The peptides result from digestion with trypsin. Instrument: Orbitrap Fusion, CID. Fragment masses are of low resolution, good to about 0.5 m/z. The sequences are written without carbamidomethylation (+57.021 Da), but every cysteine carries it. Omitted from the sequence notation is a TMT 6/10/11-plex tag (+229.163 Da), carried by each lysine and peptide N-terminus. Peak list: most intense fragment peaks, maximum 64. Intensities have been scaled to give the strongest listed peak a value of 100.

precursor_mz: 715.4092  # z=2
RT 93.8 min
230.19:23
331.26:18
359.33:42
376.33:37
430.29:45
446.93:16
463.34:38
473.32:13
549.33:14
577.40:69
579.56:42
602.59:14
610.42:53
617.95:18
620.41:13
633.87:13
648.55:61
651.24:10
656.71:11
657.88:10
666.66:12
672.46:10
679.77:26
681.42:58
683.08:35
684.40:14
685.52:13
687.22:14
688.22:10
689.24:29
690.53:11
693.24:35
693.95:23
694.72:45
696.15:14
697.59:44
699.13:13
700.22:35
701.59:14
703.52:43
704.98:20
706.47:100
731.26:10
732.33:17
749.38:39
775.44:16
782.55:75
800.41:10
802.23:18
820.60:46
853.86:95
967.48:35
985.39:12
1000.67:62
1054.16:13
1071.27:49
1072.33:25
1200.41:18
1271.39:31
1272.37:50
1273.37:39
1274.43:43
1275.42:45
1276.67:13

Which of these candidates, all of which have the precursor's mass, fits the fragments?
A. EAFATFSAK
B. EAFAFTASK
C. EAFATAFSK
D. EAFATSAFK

Answer: C
Match counts for b and y ions: 13 for A, 12 for B, 16 for C and 12 for D.

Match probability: 99%
Fragment assignments: {"376.33": "y1", "463.34": "y2", "610.42": "y3", "681.42": "y4", "782.55": "y5", "1000.67": "y7", "359.33": "b1", "430.29": "b2", "577.40": "b3", "648.55": "b4", "749.38": "b5", "820.60": "b6", "967.48": "b7", "331.26": "a1", "549.33": "a3", "620.41": "a4", "706.47": "precursor-H2O++"}